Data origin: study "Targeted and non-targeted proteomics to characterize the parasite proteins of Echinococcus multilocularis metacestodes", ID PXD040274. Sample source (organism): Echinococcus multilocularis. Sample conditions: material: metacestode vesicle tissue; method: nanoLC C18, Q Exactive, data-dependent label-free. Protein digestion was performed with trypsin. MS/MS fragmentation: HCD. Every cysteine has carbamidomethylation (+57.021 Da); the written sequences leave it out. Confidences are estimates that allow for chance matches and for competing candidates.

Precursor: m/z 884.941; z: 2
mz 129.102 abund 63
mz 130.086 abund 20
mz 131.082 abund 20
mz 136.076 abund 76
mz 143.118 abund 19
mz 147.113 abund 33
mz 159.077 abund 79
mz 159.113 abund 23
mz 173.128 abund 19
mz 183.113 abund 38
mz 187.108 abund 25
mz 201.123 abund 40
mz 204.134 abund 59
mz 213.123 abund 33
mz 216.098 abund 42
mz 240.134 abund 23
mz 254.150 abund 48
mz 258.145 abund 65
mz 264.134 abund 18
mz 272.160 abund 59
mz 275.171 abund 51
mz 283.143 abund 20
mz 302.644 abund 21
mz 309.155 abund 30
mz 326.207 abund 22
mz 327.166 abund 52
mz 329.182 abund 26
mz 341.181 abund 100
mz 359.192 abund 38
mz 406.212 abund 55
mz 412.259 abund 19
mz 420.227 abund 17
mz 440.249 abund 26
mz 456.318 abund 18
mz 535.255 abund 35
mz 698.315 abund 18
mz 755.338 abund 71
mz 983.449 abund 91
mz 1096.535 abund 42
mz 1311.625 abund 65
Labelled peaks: 341.181 [b4-H2O], 983.449 [y9], 159.077 [b2], 136.076 [imm(Y)], 755.338 [y7], 1311.625 [y12], 258.145 [y3-NH3], 129.102 [y1-H2O], 204.134 [y2], 272.160 [b3], 406.212 [y4], 275.171 [y3], 254.150 [b3-H2O], 216.098 [int SQ], 1096.535 [y10], 201.123 [int LS], 359.192 [b4], 183.113 [int LS-H2O], 535.255 [y5], 147.113 [y1], 440.249 [b5-H2O], 329.182 [int SQI], 187.108 [y2-NH3], 131.082 [a2], 130.086 [y1-NH3], 173.128 [int LS-CO], 698.315 [y6]
Possible identities:
- TGLSVSQIVEGYEMAGK | 99%
Chemical formula: C76H125N19O27S
Matched intensity: 81%
Backbone bonds with an ion: 13 of 16
Organism: Echinococcus multilocularis
Observed mass: 1767.867 Da
Stretches of unproven order: T1-G2, S6-Q7, V9-E10